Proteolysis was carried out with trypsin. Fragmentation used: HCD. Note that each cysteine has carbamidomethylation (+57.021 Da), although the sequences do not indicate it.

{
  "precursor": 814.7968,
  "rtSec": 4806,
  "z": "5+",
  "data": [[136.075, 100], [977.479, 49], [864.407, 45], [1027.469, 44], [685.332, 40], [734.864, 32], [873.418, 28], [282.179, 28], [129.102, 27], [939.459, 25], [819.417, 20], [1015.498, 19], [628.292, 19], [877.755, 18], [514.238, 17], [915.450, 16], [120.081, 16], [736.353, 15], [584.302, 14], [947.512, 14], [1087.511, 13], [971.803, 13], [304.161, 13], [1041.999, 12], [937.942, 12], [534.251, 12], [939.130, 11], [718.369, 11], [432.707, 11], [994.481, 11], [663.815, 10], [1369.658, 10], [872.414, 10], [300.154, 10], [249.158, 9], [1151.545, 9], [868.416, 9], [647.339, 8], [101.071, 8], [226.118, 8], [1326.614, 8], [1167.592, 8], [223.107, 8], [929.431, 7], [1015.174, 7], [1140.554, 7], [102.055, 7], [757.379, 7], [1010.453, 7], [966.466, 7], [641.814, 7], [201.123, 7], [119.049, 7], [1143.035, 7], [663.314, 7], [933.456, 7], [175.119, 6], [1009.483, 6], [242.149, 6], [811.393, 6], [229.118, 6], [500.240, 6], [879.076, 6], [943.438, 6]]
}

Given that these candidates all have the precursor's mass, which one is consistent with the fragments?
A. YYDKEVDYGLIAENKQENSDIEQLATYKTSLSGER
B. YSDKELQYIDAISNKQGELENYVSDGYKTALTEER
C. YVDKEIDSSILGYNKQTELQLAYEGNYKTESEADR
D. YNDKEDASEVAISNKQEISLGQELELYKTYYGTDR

B

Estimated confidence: 0.99
Ions assigned:
immonium Q 101.071
immonium E 102.055
immonium Y 136.075
y1 175.119
int IS 201.123
a2 223.107
int ID 229.118
int LQ 242.149
int IDA 300.154
y2 304.161
b7++ 432.707
b8++ 514.238
y4 534.251
y10++ 584.302
b10++ 628.292
y11++ 641.814
y5 647.339
b11++ 663.815
y12++ 685.332
y6 718.369
y13++ 734.864
b6 736.353
p-NH3^5 811.393
y7 819.417
b7 864.407
y15++ 873.418
y23+++ 877.755
y24+++ 915.450
y16-NH3++ 929.431
y16++ 937.942
y25+++ 939.130
y25+++ isotope 939.459
y8 947.512
b17++ 977.479
y17++ 994.481
b8-NH3 1010.453
y27+++ 1015.174
b8 1027.469
b18++ 1041.999
y19++ 1087.511
b9 1140.554
y20-NH3++ 1143.035
y20++ 1151.545
y10 1167.592
b11 1326.614
y12 1369.658